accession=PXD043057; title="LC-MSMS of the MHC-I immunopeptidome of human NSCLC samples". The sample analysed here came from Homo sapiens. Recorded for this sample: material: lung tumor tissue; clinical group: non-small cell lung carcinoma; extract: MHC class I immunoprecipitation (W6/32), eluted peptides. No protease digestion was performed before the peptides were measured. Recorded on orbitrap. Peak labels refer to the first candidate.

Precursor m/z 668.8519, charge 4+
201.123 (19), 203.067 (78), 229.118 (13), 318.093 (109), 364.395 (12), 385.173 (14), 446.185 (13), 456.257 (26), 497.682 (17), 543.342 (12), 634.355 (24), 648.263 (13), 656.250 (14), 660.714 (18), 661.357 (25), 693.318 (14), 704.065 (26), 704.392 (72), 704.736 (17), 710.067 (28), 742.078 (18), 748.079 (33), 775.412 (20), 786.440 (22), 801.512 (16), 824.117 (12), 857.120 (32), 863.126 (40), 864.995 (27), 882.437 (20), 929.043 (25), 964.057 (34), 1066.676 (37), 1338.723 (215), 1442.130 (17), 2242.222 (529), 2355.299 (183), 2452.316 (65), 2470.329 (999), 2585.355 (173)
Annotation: 801.512 (y7), 1066.676 (y9 +HK), 964.057 (y16++), 2242.222 (y19 +DEA), 748.079 (y19+++), 2355.299 (y20 +L), 2470.329 (y21 +D), 824.117 (y21+++), 2585.355 (y22 +D), 203.067 (b2 +SD), 318.093 (b3 +D), 2452.316 (y21-H2O), 201.123 (int. DL-CO), 229.118 (int. DL)
Peptide: SDDLDEAAKEFQEKHKKEVGKLK, fairly high
Elemental formula: C116H190N32O40
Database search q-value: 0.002
Protein match: RNA cytidine acetyltransferase (NAT10, Q9H0A0)
Species: Homo sapiens
Neutral mass: 2671.378 Da